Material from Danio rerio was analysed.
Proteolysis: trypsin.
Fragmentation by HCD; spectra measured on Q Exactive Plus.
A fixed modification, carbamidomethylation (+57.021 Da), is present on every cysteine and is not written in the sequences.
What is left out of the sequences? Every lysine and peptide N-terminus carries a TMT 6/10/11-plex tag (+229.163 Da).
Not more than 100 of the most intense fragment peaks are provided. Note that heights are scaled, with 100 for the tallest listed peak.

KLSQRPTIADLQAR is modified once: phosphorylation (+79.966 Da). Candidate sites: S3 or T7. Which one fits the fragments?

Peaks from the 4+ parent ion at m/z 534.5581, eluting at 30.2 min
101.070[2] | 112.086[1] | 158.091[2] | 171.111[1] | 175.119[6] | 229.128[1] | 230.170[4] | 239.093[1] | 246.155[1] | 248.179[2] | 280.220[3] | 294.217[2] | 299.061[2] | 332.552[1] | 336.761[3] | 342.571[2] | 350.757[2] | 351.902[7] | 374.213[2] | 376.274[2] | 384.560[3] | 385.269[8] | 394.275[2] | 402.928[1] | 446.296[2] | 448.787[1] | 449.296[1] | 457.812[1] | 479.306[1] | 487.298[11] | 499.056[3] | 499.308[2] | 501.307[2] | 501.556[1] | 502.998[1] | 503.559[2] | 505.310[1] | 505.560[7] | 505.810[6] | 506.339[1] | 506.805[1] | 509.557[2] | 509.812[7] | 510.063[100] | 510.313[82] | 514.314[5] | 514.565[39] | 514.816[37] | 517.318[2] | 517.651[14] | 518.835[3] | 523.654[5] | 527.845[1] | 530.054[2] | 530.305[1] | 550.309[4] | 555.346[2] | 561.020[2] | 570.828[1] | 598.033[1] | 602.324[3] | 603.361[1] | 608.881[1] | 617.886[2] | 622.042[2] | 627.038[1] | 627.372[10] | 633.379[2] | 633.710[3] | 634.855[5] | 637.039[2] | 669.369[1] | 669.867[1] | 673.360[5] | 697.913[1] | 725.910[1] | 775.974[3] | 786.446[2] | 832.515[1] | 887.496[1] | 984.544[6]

It is S3, and not T7, that fits b5+++ at 384.560, y11++ at 634.855 and y9 at 984.544. site: S3 | peptide: KLS(+79.97)QRPTIADLQAR.

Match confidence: 99%
What each peak is: [(101.070, "imm Q"), (112.086, "imm R-NH3"), (158.091, "y1-NH3"), (175.119, "y1"), (229.128, "y2-NH3"), (230.170, "intact tag"), (246.155, "y2"), (294.217, "b1++"), (350.757, "b2++"), (374.213, "y3"), (384.560, "b5+++"), (385.269, "b3-H3PO4++"), (449.296, "b4-H3PO4++"), (487.298, "y4"), (510.063, "prec-H3PO4++++"), (510.313, "prec-H3PO4++++ iso1"), (530.054, "prec-H2O++++"), (530.305, "prec-NH3++++"), (550.309, "b10+++"), (570.828, "y10++"), (602.324, "y5"), (634.855, "y11++"), (669.369, "y12-H3PO4++"), (669.867, "y12-H3PO4++ iso1"), (673.360, "y6"), (725.910, "y13-H3PO4++"), (775.974, "b10-H3PO4++"), (786.446, "y7"), (832.515, "b11-H3PO4++"), (887.496, "y8"), (984.544, "y9")]